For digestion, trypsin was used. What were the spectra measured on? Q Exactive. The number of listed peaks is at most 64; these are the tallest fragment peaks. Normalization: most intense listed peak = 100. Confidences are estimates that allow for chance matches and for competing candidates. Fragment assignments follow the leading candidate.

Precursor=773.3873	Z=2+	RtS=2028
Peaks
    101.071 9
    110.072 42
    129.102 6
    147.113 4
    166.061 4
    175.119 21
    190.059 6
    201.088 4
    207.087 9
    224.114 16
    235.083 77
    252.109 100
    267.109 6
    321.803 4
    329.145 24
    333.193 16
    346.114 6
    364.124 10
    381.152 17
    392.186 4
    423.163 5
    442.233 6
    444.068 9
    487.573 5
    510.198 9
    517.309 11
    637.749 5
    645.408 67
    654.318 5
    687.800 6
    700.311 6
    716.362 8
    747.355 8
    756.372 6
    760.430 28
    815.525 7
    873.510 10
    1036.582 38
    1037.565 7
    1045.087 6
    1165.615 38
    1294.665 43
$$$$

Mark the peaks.
110.072 (imm(H)); 175.119 (y(1)); 224.114 (a(2)); 235.083 (b(2)-NH3); 252.109 (b(2)); 267.109 (internal HE); 364.124 (b(3)-NH3); 381.152 (b(3)); 510.198 (b(4)); 517.309 (y(5)); 645.408 (y(6)); 716.362 (y(12) 2+); 760.430 (y(7)); 873.510 (y(8)); 1036.582 (y(9)); 1165.615 (y(10)); 1294.665 (y(11))

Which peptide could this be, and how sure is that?
NHEEYLDKLGATR [99%]